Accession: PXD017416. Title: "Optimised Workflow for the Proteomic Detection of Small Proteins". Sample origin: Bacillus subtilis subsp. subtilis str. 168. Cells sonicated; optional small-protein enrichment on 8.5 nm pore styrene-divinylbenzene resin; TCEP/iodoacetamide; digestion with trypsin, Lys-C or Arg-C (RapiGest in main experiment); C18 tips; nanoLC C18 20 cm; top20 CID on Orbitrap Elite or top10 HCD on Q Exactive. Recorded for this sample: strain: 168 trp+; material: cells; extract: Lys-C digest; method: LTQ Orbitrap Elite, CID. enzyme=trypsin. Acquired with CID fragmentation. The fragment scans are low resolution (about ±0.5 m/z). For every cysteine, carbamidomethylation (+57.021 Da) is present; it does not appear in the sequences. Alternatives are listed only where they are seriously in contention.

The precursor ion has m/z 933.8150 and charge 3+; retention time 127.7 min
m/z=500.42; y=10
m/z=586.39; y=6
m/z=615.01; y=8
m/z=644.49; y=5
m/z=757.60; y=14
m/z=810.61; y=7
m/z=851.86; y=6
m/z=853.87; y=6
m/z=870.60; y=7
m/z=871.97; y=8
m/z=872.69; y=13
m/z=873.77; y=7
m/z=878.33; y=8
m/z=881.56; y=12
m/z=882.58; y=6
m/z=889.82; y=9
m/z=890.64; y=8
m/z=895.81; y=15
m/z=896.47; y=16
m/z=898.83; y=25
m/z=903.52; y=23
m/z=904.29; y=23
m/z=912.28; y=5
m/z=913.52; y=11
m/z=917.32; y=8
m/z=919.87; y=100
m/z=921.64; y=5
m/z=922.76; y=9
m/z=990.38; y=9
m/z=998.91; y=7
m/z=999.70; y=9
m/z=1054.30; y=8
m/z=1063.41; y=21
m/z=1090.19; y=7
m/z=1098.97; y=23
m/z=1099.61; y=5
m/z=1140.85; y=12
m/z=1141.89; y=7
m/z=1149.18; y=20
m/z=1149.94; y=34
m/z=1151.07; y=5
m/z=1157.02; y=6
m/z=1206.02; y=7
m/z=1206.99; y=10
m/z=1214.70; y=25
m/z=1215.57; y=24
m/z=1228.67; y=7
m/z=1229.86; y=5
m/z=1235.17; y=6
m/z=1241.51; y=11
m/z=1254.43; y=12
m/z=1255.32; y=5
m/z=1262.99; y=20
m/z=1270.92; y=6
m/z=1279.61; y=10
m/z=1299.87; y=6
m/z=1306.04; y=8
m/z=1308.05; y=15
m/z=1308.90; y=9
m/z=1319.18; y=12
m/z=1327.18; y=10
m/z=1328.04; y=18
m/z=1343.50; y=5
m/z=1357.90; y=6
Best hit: (+43.01)-AAGEMTAEQLRQIENDEIIRIVEK 75%
Assigned peaks:
- 644.49: y5
- 757.60: y6
- 870.60: y7
- 999.70: y8
- 500.42: y8^2
- 1228.67: y10
- 615.01: y10^2
- 1357.90: y11
- 878.33: y14^2
- 998.91: y16^2
- 1063.41: y17^2
- 1098.97: y18^2
- 1149.18: y19^2
- 1214.70: y20^2
- 1279.61: y21^2
- 1308.05: y22^2
- 1343.50: y23^2
- 1262.99: b22^2
- 1327.18: b23^2
- 1229.86: y10+i